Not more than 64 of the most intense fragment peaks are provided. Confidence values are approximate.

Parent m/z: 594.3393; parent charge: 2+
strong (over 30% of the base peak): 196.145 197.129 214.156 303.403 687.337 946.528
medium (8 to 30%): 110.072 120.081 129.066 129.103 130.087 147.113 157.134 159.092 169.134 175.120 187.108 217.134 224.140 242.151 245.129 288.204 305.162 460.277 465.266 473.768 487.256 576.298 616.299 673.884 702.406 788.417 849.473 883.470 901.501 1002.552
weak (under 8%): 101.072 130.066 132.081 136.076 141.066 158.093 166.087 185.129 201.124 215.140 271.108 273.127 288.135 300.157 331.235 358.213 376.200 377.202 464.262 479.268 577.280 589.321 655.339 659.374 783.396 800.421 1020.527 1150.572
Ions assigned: 147.113: y1, 331.235: y3, 460.277: y4, 589.321: y5, 702.406: y6, 849.473: y7, 946.528: y8, 473.768: y8^2, 242.151: b2, 129.103: y1-H2O, 130.087: y1-NH3, 224.140: b2-H2O, 101.072: a1, 214.156: a2, 358.213: IPF internal, 487.256: PFLE internal, 616.299: PFLEE internal, 687.337: PFLEEA internal, 120.081: Imm-F
Leading candidate: QIPFLEEAIK [firm, 99%]
Mods: none
Chemical formula: C56H90N12O16
Calculated mass: 1186.6598 Da
Mass error: +3.6 ppm
Bonds covered: 7 of 9
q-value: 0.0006
Stretches of unproven order: Q1-I2, A8-I9

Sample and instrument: Biological source: Drosophila melanogaster. The digestion used trypsin. Dissociation method: HCD.